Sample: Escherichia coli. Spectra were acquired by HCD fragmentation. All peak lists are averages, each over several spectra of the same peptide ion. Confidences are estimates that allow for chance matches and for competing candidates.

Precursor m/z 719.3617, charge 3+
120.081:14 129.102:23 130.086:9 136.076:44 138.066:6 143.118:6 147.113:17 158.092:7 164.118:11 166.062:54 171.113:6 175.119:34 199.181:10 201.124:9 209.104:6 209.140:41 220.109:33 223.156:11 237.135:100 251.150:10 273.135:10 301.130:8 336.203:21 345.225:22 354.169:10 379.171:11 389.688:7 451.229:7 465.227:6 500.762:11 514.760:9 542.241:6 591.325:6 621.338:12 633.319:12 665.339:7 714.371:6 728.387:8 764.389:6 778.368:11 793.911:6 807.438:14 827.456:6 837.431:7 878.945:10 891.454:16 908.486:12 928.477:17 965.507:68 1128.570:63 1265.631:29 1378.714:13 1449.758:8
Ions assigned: 120.081 immonium F; 136.076 immonium Y; 143.118 int. GI-CO; 158.092 y1-NH3+; 171.113 int. GI; 175.119 y1+; 209.104 int. HA; 209.140 a2+; 223.156 int. LH-CO; 237.135 b2+; 251.150 int. LH; 273.135 int. HY-CO; 301.130 int. HY; 336.203 b3+; 345.225 y3+; 354.169 b6++; 389.688 b7++; 465.227 b4-H2O+; 514.760 b9++; 621.338 y5+; 633.319 y11++; 714.371 b7-CH4SO+; 778.368 b7+; 793.911 y14++; 807.438 y7+; 827.456 b8-CH4SO+; 837.431 y15++; 891.454 b8+; 908.486 y8+; 965.507 y9+; 1128.570 y10+; 1265.631 y11+; 1378.714 y12+; 1449.758 y13+
Sequence: VHVM[Oxidation]SHALHYGTSVFEGIR (99%)
Modifications: oxidation on M4; Calculated mass: 2155.0633 Da; Matched intensity: 71%; Backbone bonds with an ion: 14 of 18; Taxon: Escherichia coli; Order taken from the database: V1-H2, S13-V14, F15-E16, G17-I18